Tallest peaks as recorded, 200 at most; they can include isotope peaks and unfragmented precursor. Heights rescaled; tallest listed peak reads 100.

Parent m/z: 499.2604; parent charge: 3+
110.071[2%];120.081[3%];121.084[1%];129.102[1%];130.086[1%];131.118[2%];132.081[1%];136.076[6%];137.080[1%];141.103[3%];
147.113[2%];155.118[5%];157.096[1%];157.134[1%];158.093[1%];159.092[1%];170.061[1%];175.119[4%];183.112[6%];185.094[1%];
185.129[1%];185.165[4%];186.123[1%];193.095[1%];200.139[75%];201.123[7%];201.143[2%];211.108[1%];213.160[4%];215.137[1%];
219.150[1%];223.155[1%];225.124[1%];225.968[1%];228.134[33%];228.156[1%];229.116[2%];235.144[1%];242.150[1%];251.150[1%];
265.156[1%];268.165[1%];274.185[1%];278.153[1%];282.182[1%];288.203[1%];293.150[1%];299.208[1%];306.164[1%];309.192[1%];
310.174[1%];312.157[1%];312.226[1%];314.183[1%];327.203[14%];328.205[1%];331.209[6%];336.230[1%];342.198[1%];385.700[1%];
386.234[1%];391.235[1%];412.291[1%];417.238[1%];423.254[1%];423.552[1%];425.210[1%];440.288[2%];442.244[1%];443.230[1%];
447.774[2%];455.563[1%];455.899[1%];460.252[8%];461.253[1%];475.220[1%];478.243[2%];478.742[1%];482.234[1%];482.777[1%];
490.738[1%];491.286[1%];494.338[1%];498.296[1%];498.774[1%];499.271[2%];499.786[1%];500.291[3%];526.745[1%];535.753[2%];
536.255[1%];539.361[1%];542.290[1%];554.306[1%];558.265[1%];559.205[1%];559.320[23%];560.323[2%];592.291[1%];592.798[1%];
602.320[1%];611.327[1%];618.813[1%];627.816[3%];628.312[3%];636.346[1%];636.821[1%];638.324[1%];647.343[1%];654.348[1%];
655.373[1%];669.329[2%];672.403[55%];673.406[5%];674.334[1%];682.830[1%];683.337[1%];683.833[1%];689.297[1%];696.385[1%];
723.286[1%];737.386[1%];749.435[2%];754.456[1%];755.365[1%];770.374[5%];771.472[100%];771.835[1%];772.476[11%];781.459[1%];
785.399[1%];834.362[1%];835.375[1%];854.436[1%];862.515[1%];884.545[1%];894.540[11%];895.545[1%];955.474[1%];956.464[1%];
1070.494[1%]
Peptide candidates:
1. LQALDTGWH[+57.0215]ELR (30%)
2. LQALDTGWHE[+57.0215]LR (5%)
Observed mass: 1494.759 Da
Labelled peaks, assuming the first: immonium H 110.071, y1-NH3+ 158.093, immonium W 159.092, y1+ 175.119, b2-NH3+ 225.124, b2+ 242.150, y2+ 288.203, y4++ 306.164, y7++ 478.243, y7++ isotope 478.742, y8-H2O++ 526.745, y8++ 535.753, y8++ isotope 536.255, y9++ 592.291, y9++ isotope 592.798, y4+ 611.327, y10-H2O++ 618.813, y10++ 627.816, y10++ isotope 628.312, y11-NH3++ 683.337, y11-NH3++ isotope 683.833, y6+ 854.436, y7+ 955.474, y8+ 1070.494

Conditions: The biological source of the sample is Scophthalmus maximus. Liver homogenised in sucrose buffer, lipid droplets purified by ultracentrifugation and washing, proteins extracted; 4D label-free LC-MS/MS on Q Exactive HF. Experimental condition: material: liver lipid droplets; time: 48 hours post-injection; treatment: PBS injection (control). Digestion was done with trypsin. Mass spectrometer Q Exactive HF, fragmentation HCD.